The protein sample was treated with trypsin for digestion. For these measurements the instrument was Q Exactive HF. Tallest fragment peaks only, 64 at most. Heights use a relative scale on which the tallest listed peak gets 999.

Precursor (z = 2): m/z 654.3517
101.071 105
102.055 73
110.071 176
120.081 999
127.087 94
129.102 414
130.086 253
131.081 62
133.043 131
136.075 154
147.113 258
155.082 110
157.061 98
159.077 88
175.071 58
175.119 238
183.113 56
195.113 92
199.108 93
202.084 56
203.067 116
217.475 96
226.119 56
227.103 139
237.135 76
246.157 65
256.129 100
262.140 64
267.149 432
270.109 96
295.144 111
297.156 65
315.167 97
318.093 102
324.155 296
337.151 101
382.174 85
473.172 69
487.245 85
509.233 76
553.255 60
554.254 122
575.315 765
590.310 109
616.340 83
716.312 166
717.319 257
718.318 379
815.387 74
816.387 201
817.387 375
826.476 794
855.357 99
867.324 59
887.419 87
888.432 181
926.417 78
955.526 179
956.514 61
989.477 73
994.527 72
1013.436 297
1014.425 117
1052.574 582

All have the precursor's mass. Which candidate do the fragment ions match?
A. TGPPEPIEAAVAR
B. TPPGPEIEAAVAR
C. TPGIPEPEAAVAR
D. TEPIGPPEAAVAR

Answer: A
b and y ions that find a matching peak: 9 for A, 5 for B, 6 for C and 3 for D.

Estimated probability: 0.99
Fragment ions: 175.119 [y1], 246.157 [y2], 616.340 [y6], 826.476 [y8], 955.526 [y9], 1052.574 [y10], 575.315 [y11^2], 159.077 [b2], 256.129 [b3], 131.081 [a2], 324.155 [PPE internal], 102.055 [Imm-E]